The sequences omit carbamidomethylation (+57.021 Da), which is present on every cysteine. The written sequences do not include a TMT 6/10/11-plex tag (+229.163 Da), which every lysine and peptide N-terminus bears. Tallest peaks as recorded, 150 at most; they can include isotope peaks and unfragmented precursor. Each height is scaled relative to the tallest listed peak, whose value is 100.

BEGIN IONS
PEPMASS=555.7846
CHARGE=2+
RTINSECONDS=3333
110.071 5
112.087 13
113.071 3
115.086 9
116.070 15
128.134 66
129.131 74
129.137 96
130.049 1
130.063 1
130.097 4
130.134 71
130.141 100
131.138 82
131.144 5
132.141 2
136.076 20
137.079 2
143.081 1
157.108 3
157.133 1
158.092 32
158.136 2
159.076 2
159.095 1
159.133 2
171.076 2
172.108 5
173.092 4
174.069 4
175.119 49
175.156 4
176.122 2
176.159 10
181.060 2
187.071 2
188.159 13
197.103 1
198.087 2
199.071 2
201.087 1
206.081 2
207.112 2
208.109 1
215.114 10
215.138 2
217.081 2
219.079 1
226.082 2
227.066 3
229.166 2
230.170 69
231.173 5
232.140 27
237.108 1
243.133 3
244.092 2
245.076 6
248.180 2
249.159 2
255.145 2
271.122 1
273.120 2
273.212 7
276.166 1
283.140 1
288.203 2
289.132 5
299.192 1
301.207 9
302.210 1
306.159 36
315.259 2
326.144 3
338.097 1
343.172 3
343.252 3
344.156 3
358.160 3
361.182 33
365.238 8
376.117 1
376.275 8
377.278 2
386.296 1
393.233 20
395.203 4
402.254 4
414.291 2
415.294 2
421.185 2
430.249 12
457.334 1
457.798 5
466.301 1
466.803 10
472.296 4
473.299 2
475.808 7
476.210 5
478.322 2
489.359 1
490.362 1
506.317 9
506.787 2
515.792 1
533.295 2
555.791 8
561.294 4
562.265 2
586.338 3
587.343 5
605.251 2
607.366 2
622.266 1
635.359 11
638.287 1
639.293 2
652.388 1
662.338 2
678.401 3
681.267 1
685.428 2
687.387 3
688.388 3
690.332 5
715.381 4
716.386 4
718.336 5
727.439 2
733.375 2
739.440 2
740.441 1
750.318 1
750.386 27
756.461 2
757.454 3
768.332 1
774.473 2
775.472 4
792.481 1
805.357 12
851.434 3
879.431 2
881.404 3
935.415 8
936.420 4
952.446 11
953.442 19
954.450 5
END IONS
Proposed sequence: YLEDEGR
Probability: 0.99
Close rivals: none close
Mods: only the fixed ones; Formula: C45[13C]4H76N11[15N]O17; Calculated mass: 1109.5556 Da; Precursor mass error: -0.9 ppm; Bond coverage: 6 of 6; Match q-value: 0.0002; Taxon: Homo sapiens
Marked peaks:
- 112.09: imm R-NH3
- 128.13: reporter ion
- 129.13: reporter ion
- 129.14: reporter ion
- 130.13: reporter ion
- 130.14: reporter ion
- 131.14: reporter ion
- 131.14: reporter ion
- 132.14: reporter ion M+1
- 136.08: imm Y
- 137.08: imm Y M+1
- 157.11: y1-H2O+
- 158.09: y1-NH3+
- 159.10: y1-NH3+ M+1
- 175.12: y1+
- 176.12: y1+ M+1
- 215.11: y2-NH3+
- 230.17: intact tag
- 231.17: intact tag M+1
- 232.14: y2+
- 343.17: y3-H2O+
- 344.16: y3-NH3+
- 358.16: int. LED
- 361.18: y3+
- 365.24: a1+
- 393.23: b1+
- 476.21: y4+
- 478.32: a2+
- 506.32: b2+
- 605.25: y5+
- 607.37: a3+
- 635.36: b3+
- 718.34: y6+
- 750.39: b4+
- 851.43: a5+
- 879.43: b5+

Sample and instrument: Sample from Homo sapiens. Conditions of this sample: strain: KKU-213; material: biliary tract cancer cells; extract: whole proteome. Cleavage enzyme: trypsin. Instrument for these spectra: Q Exactive.